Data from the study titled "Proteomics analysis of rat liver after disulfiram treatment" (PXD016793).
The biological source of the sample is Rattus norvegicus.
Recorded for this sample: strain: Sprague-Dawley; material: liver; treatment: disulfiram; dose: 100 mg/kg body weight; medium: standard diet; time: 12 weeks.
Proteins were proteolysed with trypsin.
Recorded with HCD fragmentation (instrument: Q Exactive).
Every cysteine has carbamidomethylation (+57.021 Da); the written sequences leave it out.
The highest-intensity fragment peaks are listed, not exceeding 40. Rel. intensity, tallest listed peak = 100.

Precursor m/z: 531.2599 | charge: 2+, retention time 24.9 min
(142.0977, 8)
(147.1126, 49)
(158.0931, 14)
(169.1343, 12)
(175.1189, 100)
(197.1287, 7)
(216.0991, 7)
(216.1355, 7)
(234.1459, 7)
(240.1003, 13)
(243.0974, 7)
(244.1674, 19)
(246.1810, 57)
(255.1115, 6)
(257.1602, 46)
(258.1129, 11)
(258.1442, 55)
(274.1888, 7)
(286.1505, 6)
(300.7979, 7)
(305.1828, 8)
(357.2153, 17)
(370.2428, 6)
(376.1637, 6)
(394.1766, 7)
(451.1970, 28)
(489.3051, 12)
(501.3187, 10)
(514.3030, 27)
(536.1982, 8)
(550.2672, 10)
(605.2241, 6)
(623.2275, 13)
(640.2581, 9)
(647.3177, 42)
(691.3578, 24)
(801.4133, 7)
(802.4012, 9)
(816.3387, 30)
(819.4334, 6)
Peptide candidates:
1. (ac)-AEQSDKDVK (confident)
Modified residues: acetylation on the N-terminus
Chemical formula: C43H72N12O19
Theoretical neutral mass: 1060.5037 Da
Explained intensity: 28%
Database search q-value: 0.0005
Order taken from the database: A1-E2, S4-D5, K6-D7
Labelled peaks:
- y1, 147.11
- y2, 246.18
- y4, 489.31
- y6, 691.36
- y7, 819.43
- b2, 243.10
- b7, 816.34
- y7-H2O, 801.41
- y7-NH3, 802.40
Looks chimeric with: KSCCSCCPVGCSK (3+), giving b2 216.14, y2 234.15, b3 376.16, y3 394.18, y4 451.20, b4 536.20, y5 550.27, b5 623.23, y6 647.32